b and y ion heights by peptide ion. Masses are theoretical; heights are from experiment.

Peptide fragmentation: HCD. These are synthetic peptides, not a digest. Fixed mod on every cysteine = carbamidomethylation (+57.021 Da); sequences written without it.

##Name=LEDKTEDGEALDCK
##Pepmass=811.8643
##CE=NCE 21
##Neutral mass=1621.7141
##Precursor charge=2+
m/z;intensity;Annotation
147.1128;7;y1
307.1435;100;y2
422.1704;18;y3
486.2558;20;b4
535.2545;11;y4
606.2916;22;y5
633.2875;25;y11 2+
690.8010;96;y12 2+
716.3461;10;b6
755.3223;9;y13 2+
792.3557;61;y7
831.3730;60;b7
907.3826;17;y8
1017.4371;9;b9
1036.4252;13;y9
1137.4729;44;y10
1316.5852;92;b12

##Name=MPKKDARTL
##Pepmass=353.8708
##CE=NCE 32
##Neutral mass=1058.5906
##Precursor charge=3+
m/z;intensity;Annotation
132.1019;3;y1
233.1496;4;y2
352.2085;4;y6 2+
389.2507;6;y3
416.2560;29;y7 2+
460.2878;94;y4
464.7823;28;y8 2+
575.3148;61;y5
703.4097;100;y6
831.5047;40;y7

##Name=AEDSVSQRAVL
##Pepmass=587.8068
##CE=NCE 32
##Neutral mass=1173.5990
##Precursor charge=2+
m/z;intensity;Annotation
132.1019;8;y1
201.0870;66;b2
231.1703;6;y2
316.1139;25;b3
403.1460;16;b4
437.2067;13;b8 2+
458.3085;10;y4
472.7253;7;b9 2+
502.2144;3;b5
586.3671;14;y5
673.3992;100;y6
772.4676;25;y7
859.4996;29;y8
873.4061;7;b8
944.4432;18;b9
974.5266;51;y9
1043.5116;5;b10
1103.5691;1;y10

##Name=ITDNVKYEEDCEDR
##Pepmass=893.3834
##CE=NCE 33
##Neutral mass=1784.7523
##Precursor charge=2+
m/z;intensity;Annotation
175.1190;22;y1
215.1390;15;b2
290.1459;13;y2
330.1660;6;b3
419.1885;1;y3
444.2089;26;b4
543.2773;22;b5
579.2191;34;y4
622.2484;20;y9 2+
671.7827;2;y10 2+
694.2461;13;y5
728.8041;13;y11 2+
786.3176;14;y12 2+
823.2887;21;y6
834.4356;7;b7
836.8414;23;y13 2+
952.3312;44;y7
963.4782;2;b8
1115.3947;100;y8
1207.5477;2;b10
1243.4895;69;y9
1342.5580;9;y10
1571.6278;4;y12

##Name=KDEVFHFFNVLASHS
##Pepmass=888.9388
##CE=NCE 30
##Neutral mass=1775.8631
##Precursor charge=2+
m/z;intensity;Annotation
243.1088;100;y2
244.1292;18;b2
330.1408;59;y3
373.1718;12;b3
401.1779;53;y4
472.2402;23;b4
514.2620;22;y5
579.7881;9;y10 2+
582.7773;21;b9 2+
613.3304;14;y6
619.3086;32;b5
632.3115;27;b10 2+
653.3224;8;y11 2+
688.8535;13;b11 2+
702.8566;8;y12 2+
724.3721;10;b12 2+
727.3734;16;y7
756.3675;49;b6
767.3779;22;y13 2+
767.8881;16;b13 2+
824.8914;21;y14 2+
836.4175;24;b14 2+
874.4418;33;y8
903.4359;28;b7
1021.5101;41;y9
1050.5044;12;b8
1158.5691;41;y10
1164.5472;12;b9
1263.6157;22;b10
1305.6375;18;y11
1376.6997;23;b11
1447.7368;25;b12
1534.7689;14;b13

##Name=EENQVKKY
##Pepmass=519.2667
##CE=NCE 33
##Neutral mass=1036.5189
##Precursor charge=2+
m/z;intensity;Annotation
182.0812;92;y1
259.0925;31;b2
310.1761;100;y2
373.1354;4;b3
390.2242;27;y6 2+
428.7298;27;b7 2+
438.2711;66;y3
454.7455;16;y7 2+
501.1940;10;b4
537.3395;35;y4
600.2624;8;b5
665.3981;16;y5
728.3574;3;b6
779.4410;46;y6
856.4523;26;b7
908.4836;7;y7